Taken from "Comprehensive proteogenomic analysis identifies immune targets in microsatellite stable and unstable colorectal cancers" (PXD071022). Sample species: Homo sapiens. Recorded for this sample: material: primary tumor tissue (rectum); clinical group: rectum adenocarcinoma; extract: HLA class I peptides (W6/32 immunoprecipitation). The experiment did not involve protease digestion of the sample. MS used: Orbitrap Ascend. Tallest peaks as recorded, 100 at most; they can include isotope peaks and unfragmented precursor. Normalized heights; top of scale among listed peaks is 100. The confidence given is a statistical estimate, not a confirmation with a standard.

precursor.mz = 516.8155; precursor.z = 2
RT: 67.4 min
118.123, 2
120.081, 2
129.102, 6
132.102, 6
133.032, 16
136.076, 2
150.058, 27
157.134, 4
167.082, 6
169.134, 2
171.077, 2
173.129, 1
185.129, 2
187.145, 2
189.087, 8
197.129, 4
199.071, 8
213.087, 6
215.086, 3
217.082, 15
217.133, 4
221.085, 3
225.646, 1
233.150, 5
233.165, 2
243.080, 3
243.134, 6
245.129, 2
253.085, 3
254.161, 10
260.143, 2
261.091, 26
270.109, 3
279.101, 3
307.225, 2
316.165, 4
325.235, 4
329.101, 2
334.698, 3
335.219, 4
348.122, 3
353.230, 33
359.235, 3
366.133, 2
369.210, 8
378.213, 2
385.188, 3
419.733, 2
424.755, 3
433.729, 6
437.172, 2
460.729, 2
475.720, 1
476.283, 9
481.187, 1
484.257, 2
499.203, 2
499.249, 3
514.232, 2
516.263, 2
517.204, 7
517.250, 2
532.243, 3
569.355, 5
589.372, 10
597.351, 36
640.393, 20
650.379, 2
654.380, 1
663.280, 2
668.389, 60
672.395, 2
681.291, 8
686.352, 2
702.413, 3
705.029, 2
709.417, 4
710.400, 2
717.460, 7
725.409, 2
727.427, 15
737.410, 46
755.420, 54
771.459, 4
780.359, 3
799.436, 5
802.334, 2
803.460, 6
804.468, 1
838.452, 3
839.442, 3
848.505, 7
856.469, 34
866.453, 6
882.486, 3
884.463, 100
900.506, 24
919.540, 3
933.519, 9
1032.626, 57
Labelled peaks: 1032.626 parent; 727.427 b7-H2O; 589.372 y5; 476.283 y4; 717.460 y6; 848.505 y7; 132.102 y1; 316.165 b3; 157.134 a2; 424.755 y7^2; 359.235 y6^2; 185.129 b2
Peptide candidates: {"ALMKLSTRL": "probable"}
Modified residues: none | Calculated monoisotopic mass: 1031.6161 Da | Precursor mass error: +0.3 ppm | Matched intensity: 14% | Backbone bonds with an ion: 5 of 8 | Protein: AP-1 complex subunit gamma-like 2 (AP1G2, O75843) | Position in protein: 530-538 | Organism: Homo sapiens | Precursor neutral mass: 1031.616 Da | Stretches of unproven order: A1-L2, S6-R8
Probably mixed in: RPVPFASEM (2+), giving 150.058 y1; 254.161 b2; 279.101 y2; 353.230 b3; 366.133 y3; 437.172 y4; 597.351 b5; 668.389 b6; 681.291 y6; 755.420 b7; 780.359 y7; 884.463 b8